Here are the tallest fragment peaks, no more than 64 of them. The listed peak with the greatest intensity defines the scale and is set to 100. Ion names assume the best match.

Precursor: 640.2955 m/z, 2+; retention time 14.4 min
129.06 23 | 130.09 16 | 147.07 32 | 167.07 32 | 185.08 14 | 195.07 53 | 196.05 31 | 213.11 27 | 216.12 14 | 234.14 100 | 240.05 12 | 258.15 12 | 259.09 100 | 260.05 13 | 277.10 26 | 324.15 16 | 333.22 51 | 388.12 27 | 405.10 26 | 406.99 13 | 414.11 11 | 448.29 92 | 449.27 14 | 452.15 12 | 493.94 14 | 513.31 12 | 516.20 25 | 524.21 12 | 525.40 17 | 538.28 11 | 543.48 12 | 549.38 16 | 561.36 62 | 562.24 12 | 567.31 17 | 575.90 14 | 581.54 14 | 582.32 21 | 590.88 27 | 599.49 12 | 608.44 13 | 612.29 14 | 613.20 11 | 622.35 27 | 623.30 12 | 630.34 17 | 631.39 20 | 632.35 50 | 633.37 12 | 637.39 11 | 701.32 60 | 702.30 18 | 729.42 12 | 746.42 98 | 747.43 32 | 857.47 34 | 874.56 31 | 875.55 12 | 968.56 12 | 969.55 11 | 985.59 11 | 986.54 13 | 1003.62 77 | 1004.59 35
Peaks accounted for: 234.14 -> y2 | 259.09 -> b2-H2O | 746.42 -> y7 | 448.29 -> y4 | 1003.62 -> y9 | 561.36 -> y5 | 701.32 -> b6-H2O | 333.22 -> y3 | 632.35 -> y6 | 1004.59 -> y9 isotope | 147.07 -> y1 | 747.43 -> y7 isotope | 874.56 -> y8 | 388.12 -> b3-H2O | 277.10 -> b2 | 516.20 -> b4-H2O | 129.06 -> y1-H2O | 631.39 -> parent-H2O(2+) | 449.27 -> y4 isotope | 575.90 -> y10(2+) | 216.12 -> y2-H2O | 986.54 -> y9-NH3 | 633.37 -> y6 isotope | 562.24 -> y5 isotope | 875.55 -> y8 isotope | 729.42 -> y7-NH3
Peptide call: EM[+15.9949]EQNALDVSK (0.99)
Modifications: oxidation on M2; Error: +0.2 ppm; Backbone bonds with an ion: 10 of 10; Source protein: Methyl-accepting chemotaxis sensory transducer (Ccel_2886, B8I880); Organism: Ruminiclostridium cellulolyticum; Observed mass: 1278.576 Da; Order not fixed by the main ion series: none

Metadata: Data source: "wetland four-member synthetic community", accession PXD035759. Experimental condition: organism: Ruminiclostridium cellulolyticum + Desulfovibrio vulgaris + Methanospirillum hungatei + Methanosaeta concilii; strain: H10 + Hildenborough + JF-1 + GP6; material: cells (quad-culture cell pellet); medium: modified VM medium with 10 g/L cellulose. The proteins were cleaved with trypsin. Spectra were acquired by HCD fragmentation; the instrument was LTQ Orbitrap Elite. MS2 resolution: low (0.5 m/z tolerance).